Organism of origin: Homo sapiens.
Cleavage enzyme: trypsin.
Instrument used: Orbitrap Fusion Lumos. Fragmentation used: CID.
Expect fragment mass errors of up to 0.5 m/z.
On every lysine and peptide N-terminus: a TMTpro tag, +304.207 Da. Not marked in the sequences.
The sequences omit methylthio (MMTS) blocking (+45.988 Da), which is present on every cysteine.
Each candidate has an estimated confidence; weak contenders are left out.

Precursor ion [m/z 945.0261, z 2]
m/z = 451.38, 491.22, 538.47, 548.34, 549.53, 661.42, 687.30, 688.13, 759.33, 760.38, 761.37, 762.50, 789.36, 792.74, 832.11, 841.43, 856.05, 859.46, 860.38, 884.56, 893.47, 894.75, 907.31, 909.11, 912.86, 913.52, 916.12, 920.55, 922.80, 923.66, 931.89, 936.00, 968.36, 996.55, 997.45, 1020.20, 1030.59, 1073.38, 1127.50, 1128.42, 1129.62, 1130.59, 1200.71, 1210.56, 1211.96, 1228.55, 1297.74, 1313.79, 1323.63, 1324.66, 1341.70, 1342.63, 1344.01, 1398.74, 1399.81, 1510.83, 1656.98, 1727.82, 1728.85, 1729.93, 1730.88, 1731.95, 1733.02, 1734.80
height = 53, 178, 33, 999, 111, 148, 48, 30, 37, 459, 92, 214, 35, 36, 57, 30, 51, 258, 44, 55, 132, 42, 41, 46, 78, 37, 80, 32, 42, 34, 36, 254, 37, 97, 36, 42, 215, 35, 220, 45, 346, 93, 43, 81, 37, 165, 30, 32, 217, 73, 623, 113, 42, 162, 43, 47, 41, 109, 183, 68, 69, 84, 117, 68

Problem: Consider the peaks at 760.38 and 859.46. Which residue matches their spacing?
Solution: The interval measures 99.08 and matches valine (V), residue mass 99.07.

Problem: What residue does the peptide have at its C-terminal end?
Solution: K, that is, lysine.

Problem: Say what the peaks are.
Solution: 451.38 is y1, 491.22 is b2, 548.34 is y2, 549.53 is y2 isotope, 661.42 is y3, 760.38 is b5, 761.37 is b5 isotope, 762.50 is y4, 841.43 is b6-H2O, 859.46 is b6, 860.38 is b6 isotope, 893.47 is y5, 936.00 is precursor-H2O^2+, 996.55 is b7, 997.45 is b7 isotope, 1030.59 is y6, 1127.50 is b8, 1128.42 is b8 isotope, 1129.62 is y7, 1130.59 is y7 isotope, 1210.56 is b9-H2O, 1228.55 is b9, 1323.63 is b10-H2O, 1341.70 is y9, 1342.63 is y9 isotope, 1398.74 is y10, 1399.81 is y10 isotope, 1510.83 is y11-NH3

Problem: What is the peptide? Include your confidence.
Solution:
1. GEGPDVHMTLPK [99%]

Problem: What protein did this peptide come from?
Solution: Neuroblast differentiation-associated protein AHNAK (AHNAK, Q09666), residues 643 to 654.